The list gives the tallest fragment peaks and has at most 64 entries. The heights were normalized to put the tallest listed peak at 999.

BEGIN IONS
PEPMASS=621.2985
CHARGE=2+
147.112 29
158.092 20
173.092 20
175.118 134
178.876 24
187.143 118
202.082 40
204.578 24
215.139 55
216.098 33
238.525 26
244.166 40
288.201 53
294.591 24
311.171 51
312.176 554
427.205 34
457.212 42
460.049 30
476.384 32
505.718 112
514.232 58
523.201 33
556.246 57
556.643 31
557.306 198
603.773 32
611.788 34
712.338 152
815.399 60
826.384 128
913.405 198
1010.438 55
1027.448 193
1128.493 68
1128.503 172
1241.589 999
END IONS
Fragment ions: y1-NH3 (158.092), y1 (175.118), a2 (187.143), internal-NS (202.082), b2 (215.139), internal-TN (216.098), b3-H2O (311.171), y2 (312.176), y3 (427.205), y8^2 (457.212), y9-NH3^2 (505.718), y9^2 (514.232), y10-NH3^2 (556.246), y6 (712.338), b8 (815.399), y7 (826.384), y8 (913.405), y9-NH3 (1010.438), y9 (1027.448), y10 (1128.503), prec (1241.589)
Proposed sequence: ITNSNGEVDHR [0.99]
PTMs: none | Chemical formula: C49H80N18O20 | Calculated mass: 1240.5796 Da | Precursor error: +2.3 ppm | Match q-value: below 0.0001 | Protein: Zinc finger protein 281 (ZNF281, Q9Y2X9) | Residues: 850-860 | Neutral mass: 1240.582 Da | Specificity: one end was not made by the enzyme | Order not shown by the fragments: G6-V8

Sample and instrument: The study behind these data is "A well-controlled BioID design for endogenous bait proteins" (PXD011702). The sample derives from Homo sapiens. Conditions of this sample: strain: HCT116; material: cells; treatment: doxorubicin and biotin; dose: doxorubicin 1 µM; biotin 50 µM; time: 24 h; medium: McCoy's 5A with dialyzed FBS; extract: streptavidin enrichment of biotinylated proteins. The digesting enzyme was trypsin. Analysis was carried out on Q Exactive. The peak lists were processed by MaxQuant, which moves fragments of known charge to their 1+ m/z.